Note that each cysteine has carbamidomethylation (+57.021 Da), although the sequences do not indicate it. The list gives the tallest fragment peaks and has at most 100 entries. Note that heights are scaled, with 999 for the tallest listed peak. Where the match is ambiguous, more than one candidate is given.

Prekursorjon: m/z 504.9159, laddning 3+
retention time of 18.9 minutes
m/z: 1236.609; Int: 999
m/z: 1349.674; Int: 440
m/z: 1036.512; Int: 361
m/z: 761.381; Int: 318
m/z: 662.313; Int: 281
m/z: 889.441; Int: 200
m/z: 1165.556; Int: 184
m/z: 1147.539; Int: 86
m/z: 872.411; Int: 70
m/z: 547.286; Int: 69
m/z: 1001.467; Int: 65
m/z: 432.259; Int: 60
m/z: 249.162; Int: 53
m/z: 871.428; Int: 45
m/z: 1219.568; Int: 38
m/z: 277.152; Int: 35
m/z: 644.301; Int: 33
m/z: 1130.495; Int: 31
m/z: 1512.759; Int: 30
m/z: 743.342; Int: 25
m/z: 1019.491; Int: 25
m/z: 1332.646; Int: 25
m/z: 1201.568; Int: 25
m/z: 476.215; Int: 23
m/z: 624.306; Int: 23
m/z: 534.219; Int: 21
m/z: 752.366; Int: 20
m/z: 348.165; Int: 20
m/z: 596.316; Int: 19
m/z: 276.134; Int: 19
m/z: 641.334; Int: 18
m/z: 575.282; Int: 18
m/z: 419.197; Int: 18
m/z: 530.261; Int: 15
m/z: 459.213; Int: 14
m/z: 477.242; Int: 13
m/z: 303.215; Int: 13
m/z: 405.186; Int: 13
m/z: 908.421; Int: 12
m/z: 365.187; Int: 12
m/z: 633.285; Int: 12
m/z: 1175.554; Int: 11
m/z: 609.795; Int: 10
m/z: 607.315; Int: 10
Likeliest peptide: YLAEFQVDDERK
Confidence: 0.99
Modified residues: none | Formula: C67H101N17O23 | Order not fixed by the main ion series: L2-A3, R11-K12
Fragment annotation: 303.215 -> y2 +RK | 432.259 -> y3 +E | 547.286 -> y4 +D | 662.313 -> y5 +D | 761.381 -> y6 +V | 889.441 -> y7 +Q | 1036.512 -> y8 +F | 1165.556 -> y9 +E | 1349.674 -> y11 +LA | 477.242 -> b4 | 624.306 -> b5 +F | 752.366 -> b6 +Q | 530.261 -> y4-NH3 | 644.301 -> y5-H2O | 871.428 -> y7-H2O | 872.411 -> y7-NH3 | 1019.491 -> y8-NH3 | 1147.539 -> y9-H2O | 1219.568 -> y10-NH3 | 609.795 -> y10-H2O++ | 1332.646 -> y11-NH3 | 249.162 -> a2 | 276.134 -> internal FQ | 476.215 -> internal AEFQ

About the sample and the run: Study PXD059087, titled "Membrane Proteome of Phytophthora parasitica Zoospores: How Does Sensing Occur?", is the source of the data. Taxonomy: Phytophthora nicotianae. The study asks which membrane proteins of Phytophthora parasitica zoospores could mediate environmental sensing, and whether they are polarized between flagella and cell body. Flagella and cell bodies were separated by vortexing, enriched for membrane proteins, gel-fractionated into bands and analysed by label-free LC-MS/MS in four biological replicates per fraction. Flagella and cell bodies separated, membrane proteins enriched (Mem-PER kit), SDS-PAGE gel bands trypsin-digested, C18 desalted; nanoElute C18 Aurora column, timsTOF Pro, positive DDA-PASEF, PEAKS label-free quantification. Sample conditions: material: zoospore flagella membrane fraction; time: zoospore stage; medium: V8 liquid medium, then 2% water agar for 7 days, zoospores released in water; extract: membrane-enriched (Mem-PER), SDS-PAGE gel band in-gel tryptic digest. Digestion protease: trypsin. The mass spectrometer used for acquisition was timsTOF Pro.